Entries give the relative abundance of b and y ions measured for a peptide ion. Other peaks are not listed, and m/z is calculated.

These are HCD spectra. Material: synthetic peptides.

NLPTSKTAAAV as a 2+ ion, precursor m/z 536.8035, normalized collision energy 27
[118.086, 60] y1
[189.123, 80] y2
[228.134, 250] b2
[325.187, 20] b3
[423.240, 999] y9++
[479.782, 20] y10++
[560.340, 20] y6
[647.372, 70] y7
[748.420, 90] y8
[845.473, 799] y9
[884.484, 30] b9
[955.521, 10] b10

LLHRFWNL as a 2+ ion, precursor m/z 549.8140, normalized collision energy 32
[132.102, 370] y1
[227.175, 110] b2
[436.730, 729] y6++
[484.267, 200] b7++
[493.272, 140] y7++
[667.404, 110] b5
[735.394, 330] y5
[853.483, 160] b6
[872.453, 999] y6
[985.537, 200] y7

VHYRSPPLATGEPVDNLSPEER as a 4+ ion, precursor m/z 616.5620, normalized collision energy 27
[175.119, 24] y1
[237.135, 73] b2
[265.632, 146] y4++
[304.162, 73] y2
[309.148, 73] y5++
[419.222, 24] b7++
[433.204, 24] y3
[475.764, 73] b8++
[511.283, 122] b9++
[530.257, 682] y4
[561.806, 122] b10++
[578.286, 49] y10++
[590.317, 97] b11++
[616.320, 999] b17+++
[643.331, 49] b5
[654.838, 950] b12++
[703.365, 146] b13++
[730.373, 122] y6
[752.899, 146] b14++
[810.412, 244] b15++
[844.416, 73] y7
[867.434, 366] b16++
[923.976, 24] b17++
[950.521, 49] b8
[959.443, 195] y8
[1021.558, 73] b9
[1122.605, 24] b10
[1308.670, 97] b12

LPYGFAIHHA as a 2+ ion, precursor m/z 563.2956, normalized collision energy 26
[211.144, 160] b2
[227.114, 150] y2
[364.173, 80] y3
[374.207, 120] b3
[431.229, 30] b4
[450.242, 30] b8++
[458.227, 130] y8++
[477.257, 30] y4
[506.754, 999] y9++
[518.772, 130] b9++
[548.294, 70] y5
[649.334, 30] b6
[695.362, 60] y6
[752.384, 300] y7
[762.419, 40] b7
[899.477, 130] b8
[915.447, 370] y8
[1012.500, 100] y9

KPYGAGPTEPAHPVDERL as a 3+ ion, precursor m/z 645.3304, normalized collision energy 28
[132.102, 160] y1
[226.155, 200] b2
[364.701, 170] y6++
[417.246, 450] y3
[433.230, 230] y7++
[517.277, 400] b5
[532.273, 70] y4
[603.799, 360] b12++
[680.846, 60] y12++
[709.357, 170] y13++
[728.394, 999] y6
[744.876, 80] y14++
[759.373, 200] b15++
[854.918, 250] y16++
[865.453, 100] y7
[901.441, 360] b9
[901.945, 60] b17++
[903.444, 350] y17++
[1033.542, 160] y9
[1069.531, 280] b11

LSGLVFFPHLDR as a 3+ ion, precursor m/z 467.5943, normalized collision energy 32
[175.119, 150] y1
[201.123, 140] b2
[258.145, 340] b3
[270.648, 140] y4++
[290.146, 30] y2
[319.174, 340] y5++
[371.229, 10] b4
[392.709, 110] y6++
[403.230, 80] y3
[466.243, 60] y7++
[515.777, 50] y8++
[540.289, 110] y4
[637.342, 999] y5
[784.410, 380] y6
[931.478, 549] y7
[1030.547, 140] y8

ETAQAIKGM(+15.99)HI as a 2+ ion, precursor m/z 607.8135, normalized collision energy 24
[231.098, 100] b2
[269.161, 260] y2
[302.135, 60] b3
[430.193, 110] b4
[457.250, 210] y8++
[473.218, 380] y4
[492.768, 460] y9++
[501.230, 160] b5
[542.266, 999] b10++
[543.292, 190] y10++
[601.313, 450] y5
[614.314, 190] b6
[714.397, 320] y6
[742.409, 90] b7
[785.434, 619] y7
[913.492, 140] y8
[946.466, 220] b9
[984.530, 150] y9

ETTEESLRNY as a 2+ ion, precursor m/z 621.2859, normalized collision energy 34
[182.081, 110] y1
[231.098, 420] b2
[296.124, 290] y2
[332.145, 30] b3
[452.225, 280] y3
[461.188, 20] b4
[565.309, 260] y4
[652.341, 959] y5
[781.384, 999] y6
[910.427, 569] y7
[946.448, 30] b8
[1011.474, 579] y8
[1060.491, 20] b9
[1112.522, 40] y9

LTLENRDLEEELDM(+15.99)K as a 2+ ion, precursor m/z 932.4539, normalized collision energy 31
[147.113, 240] y1
[215.139, 120] b2
[294.148, 999] y2
[409.175, 280] y3
[522.259, 160] y4
[607.307, 120] b10++
[651.302, 120] y5
[671.828, 120] b11++
[704.325, 120] y11++
[727.410, 80] b6
[780.344, 120] y6
[785.883, 80] b13++
[825.388, 80] y13++
[842.437, 280] b7
[955.521, 160] b8
[1084.563, 400] b9
[1213.606, 320] b10
[1342.649, 559] b11
[1455.733, 200] b12
[1570.760, 679] b13

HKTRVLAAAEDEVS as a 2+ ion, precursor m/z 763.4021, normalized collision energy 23
[205.118, 20] y2
[266.161, 30] b2
[539.312, 60] b10++
[578.230, 20] y5
[596.825, 130] b11++
[649.268, 20] y6
[661.347, 559] b12++
[694.873, 10] y13++
[710.881, 999] b13++
[720.305, 10] y7
[735.462, 40] b6
[791.342, 20] y8
[806.500, 30] b7
[877.537, 40] b8
[948.574, 40] b9
[1077.616, 20] b10
[1192.643, 10] b11
[1260.643, 30] y12
[1321.686, 30] b12

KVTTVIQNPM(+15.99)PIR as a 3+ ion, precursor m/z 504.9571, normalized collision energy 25
[175.119, 70] y1
[193.132, 10] y3++
[228.171, 20] b2
[315.176, 999] y5++
[321.713, 60] b6++
[329.218, 30] b3
[372.197, 50] y6++
[385.256, 310] y3
[385.742, 40] b7++
[430.266, 30] b4
[436.226, 40] y7++
[442.764, 70] b8++
[491.290, 20] b9++
[492.768, 30] y8++
[529.334, 450] b5
[532.291, 60] y4
[629.344, 689] y5
[642.419, 270] b6
[743.387, 190] y6
[770.477, 150] b7
[871.445, 50] y7
[884.520, 200] b8

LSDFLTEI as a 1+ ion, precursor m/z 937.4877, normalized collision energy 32
[201.123, 90] b2
[316.150, 999] b3
[463.219, 739] b4
[576.303, 180] b5
[677.350, 110] b6